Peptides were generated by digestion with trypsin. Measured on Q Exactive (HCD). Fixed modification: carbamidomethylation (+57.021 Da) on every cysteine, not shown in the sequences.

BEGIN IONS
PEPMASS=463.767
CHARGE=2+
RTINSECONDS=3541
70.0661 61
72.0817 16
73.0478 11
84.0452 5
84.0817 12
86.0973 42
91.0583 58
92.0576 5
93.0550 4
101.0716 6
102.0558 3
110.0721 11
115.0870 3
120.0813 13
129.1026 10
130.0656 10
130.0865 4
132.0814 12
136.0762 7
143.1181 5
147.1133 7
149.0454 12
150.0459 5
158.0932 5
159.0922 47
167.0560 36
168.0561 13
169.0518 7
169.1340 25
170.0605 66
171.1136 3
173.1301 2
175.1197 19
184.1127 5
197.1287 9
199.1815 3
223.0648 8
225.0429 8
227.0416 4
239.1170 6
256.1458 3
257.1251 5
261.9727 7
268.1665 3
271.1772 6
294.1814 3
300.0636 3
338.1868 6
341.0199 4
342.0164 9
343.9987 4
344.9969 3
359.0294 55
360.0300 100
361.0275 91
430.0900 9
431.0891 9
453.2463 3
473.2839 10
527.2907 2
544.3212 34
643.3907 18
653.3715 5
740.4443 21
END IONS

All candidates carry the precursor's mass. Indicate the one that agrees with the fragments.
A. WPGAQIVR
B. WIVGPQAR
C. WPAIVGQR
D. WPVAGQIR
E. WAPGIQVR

D, peptide WPVAGQIR.

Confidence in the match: confident, 99%
Peak labels: Imm-P = 70.0661, Imm-V = 72.0817, Imm-Q-NH3 = 84.0452, Imm-L/I = 86.0973, Imm-Q = 101.0716, y1-NH3 = 158.0932, Imm-W = 159.0922, y1 = 175.1197, a2 = 256.1458, AGQ internal = 257.1251, PVA internal = 268.1665, y2-NH3 = 271.1772, PVAGQ internal = 453.2463, y4 = 473.2839, y5-NH3 = 527.2907, y5 = 544.3212, y6 = 643.3907, y7 = 740.4443